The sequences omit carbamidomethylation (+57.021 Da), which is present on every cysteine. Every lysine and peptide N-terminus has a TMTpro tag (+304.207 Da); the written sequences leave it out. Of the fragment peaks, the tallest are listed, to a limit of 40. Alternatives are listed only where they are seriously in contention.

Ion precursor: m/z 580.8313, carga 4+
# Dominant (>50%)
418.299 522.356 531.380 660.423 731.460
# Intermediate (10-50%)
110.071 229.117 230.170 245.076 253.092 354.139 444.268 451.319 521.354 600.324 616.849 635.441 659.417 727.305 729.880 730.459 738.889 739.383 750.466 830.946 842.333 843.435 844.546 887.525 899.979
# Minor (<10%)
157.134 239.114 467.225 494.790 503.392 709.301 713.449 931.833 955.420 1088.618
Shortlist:
#1 LLEALDEMLTHDIAK (high)
PTMs: only the fixed ones
Formula: C91[13C]14H176N20[15N]4O31S
Theoretical neutral mass: 2319.3005 Da
Precursor mass error: -1.9 ppm
Share of listed intensity explained: 82%
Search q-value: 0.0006
Species: Homo sapiens
Neutral mass: 2319.296 Da
Marked peaks: 451.319 (y1); 522.356 (y2); 635.441 (y3); 750.466 (y4); 887.525 (y5); 444.268 (y5^2); 494.790 (y6^2); 616.849 (y8^2); 738.889 (y10^2); 830.946 (y12^2); 418.299 (b1); 531.380 (b2); 660.423 (b3); 731.460 (b4); 844.546 (b5); 1088.618 (b7); 843.435 (b12^2); 899.979 (b13^2); 729.880 (y10-18^2); 713.449 (b4-18); 503.392 (a2); 229.117 (LD internal); 239.114 (TH internal); 245.076 (DE internal); 253.092 (HD internal); 354.139 (THD internal); 467.225 (LTHD internal); 110.071 (imm(H))

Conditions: Sampled organism(s): Homo sapiens. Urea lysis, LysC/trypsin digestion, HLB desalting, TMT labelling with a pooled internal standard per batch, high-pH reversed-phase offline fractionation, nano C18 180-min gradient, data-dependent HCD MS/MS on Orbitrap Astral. Sample conditions: run type: fraction series; material: spinal cord tissue; extract: high-pH reversed-phase peptide fraction; fraction: 06. Enzyme: trypsin. Data were collected with HCD fragmentation on Orbitrap Astral.